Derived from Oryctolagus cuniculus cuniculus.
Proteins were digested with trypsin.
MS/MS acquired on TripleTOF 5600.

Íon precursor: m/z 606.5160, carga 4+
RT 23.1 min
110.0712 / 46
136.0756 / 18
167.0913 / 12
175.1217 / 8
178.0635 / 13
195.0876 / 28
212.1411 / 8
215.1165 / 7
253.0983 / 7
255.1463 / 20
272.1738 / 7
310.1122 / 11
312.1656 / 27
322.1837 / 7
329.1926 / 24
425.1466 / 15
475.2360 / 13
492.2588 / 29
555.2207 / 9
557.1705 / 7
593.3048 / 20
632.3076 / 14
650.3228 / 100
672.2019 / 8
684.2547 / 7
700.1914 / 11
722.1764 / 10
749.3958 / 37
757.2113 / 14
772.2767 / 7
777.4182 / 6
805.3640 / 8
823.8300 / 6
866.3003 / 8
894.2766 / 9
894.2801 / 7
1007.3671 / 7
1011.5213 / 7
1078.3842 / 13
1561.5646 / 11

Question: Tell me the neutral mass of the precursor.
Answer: It comes to 2422.035 Da, via (m/z − 1.00728) × 4.

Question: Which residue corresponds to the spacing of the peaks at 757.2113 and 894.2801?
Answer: A difference of 137.0688 is observed; it matches histidine (H), residue mass 137.0589.

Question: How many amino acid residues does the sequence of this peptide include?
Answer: The peptide is 23 residues long.

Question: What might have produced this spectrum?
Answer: GHDDC[Carbamidomethyl]GDHLAHSSDGLVGTYGPR
Match probability: 99%

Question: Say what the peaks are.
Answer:
| m/z | ion |
|---|---|
| 110.0712 | imm. H |
| 136.0756 | imm. Y |
| 167.0913 | a2+ |
| 175.1217 | y1+ |
| 195.0876 | b2+ |
| 255.1463 | y2-NH3+ |
| 272.1738 | y2+ |
| 310.1122 | b3+ |
| 312.1656 | y3-NH3+ |
| 329.1926 | y3+ |
| 425.1466 | b4+ |
| 475.2360 | y4-NH3+ |
| 492.2588 | y4+ |
| 593.3048 | y5+ |
| 632.3076 | y6-H2O+ |
| 650.3228 | y6+ |
| 749.3958 | y7+ |
| 757.2113 | b7+ |
| 772.2767 | b15-H2O++ |
| 894.2801 | b8+ |
| 1007.3671 | b9+ |
| 1078.3842 | b10+ |
| 1561.5646 | b15+ |

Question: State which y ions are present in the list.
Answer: y1, y2, y3, y4, y5, y6 and y7.

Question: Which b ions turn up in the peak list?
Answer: b2, b3, b4, b7, b8, b9, b10 and b15.